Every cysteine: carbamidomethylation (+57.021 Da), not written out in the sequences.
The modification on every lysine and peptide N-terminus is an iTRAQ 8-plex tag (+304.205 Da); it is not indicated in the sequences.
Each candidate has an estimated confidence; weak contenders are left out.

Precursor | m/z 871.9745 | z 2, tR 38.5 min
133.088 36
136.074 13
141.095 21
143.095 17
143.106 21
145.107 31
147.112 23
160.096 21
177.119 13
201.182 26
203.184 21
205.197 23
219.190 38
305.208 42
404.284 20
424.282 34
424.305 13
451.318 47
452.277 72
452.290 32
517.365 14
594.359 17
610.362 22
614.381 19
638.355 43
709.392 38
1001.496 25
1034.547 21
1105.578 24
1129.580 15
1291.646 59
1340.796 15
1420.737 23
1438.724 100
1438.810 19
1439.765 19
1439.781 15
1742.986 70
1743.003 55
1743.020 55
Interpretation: FWAYEQYK (prob. 99%)
Modifications: only the fixed ones
Elemental formula: C71[13C]14H119N17[15N]2O20
Precursor mass error: +3.2 ppm
Share of listed intensity explained: 35%
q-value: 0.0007
From protein: Mitochondrial adenyl nucleotide antiporter SLC25A24 (Slc25a24, Q8BMD8)
Position in protein: 267-274
Residues whose order the peaks leave open: Y4-E5
What each peak is: b1 = 452.28, y7 = 1291.65, y1 = 451.32, b2 = 638.36, b3 = 709.39, a1 = 424.28, b5 = 1001.50, y6 = 1105.58, a2 = 610.36, y5 = 1034.55, y2 = 614.38, b6 = 1129.58, Y immonium = 136.07

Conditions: Organism(s): Mus musculus. Experimental condition: material: cultured fibroblast cells; time: 24 h treatment; medium: DMEM with 10% fetal bovine serum; mixed in run: normal NIH-3T3 and Ras-transformed NIH-3T3 cells treated with vehicle (DMSO), geldanamycin, PU-H71 or pochoxime A. Proteolysis was carried out with trypsin. Acquired on TripleTOF 5600.